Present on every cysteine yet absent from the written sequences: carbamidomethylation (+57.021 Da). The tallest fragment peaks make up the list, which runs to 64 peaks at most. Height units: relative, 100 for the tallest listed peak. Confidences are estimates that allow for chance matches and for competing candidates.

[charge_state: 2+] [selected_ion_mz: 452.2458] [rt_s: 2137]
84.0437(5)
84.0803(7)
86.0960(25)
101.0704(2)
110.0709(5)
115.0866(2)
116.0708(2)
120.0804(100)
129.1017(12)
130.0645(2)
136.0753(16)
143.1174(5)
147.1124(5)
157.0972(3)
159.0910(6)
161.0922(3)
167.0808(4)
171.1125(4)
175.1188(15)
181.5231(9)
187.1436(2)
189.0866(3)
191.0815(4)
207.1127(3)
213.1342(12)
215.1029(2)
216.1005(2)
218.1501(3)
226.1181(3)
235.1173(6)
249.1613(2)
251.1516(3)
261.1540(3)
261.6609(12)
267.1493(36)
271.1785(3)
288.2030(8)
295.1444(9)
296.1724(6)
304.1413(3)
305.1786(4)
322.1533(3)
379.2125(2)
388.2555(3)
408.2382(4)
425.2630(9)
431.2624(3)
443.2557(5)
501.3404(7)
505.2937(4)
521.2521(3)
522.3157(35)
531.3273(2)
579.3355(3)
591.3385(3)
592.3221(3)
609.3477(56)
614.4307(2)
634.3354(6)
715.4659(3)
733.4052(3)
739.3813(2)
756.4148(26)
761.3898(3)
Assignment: FFSPHLR
Match probability: 99%
PTMs: none
Chemical formula: C44H62N12O9
Theoretical neutral mass: 902.4763 Da
Explained intensity: 68%
Backbone bonds with an ion: 6 of 6
Protein's organism: Toxoplasma gondii
Fragment annotation:
120.0804: immonium F
609.3477: y5
267.1493: a2
522.3157: y4
756.4148: y6
86.0960: immonium L/I
175.1188: y1
261.6609: y4++
295.1444: b2
425.2630: y3
288.2030: y2
296.1724: y5-H2O++
235.1173: internal PH
110.0709: immonium H
305.1786: y5++
505.2937: y4-NH3
408.2382: y3-NH3
591.3385: y5-H2O
592.3221: y5-NH3
304.1413: internal SPH-H2O
271.1785: y2-NH3
322.1533: internal SPH
251.1516: internal HL

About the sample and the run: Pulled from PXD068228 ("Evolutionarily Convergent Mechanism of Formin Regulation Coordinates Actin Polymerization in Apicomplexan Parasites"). The sample analysed here came from Toxoplasma gondii ME49. Sample conditions: strain: ME49; extract: in-gel tryptic digest. The protein sample was treated with trypsin for digestion. Tandem mass spectra were obtained on Orbitrap Eclipse.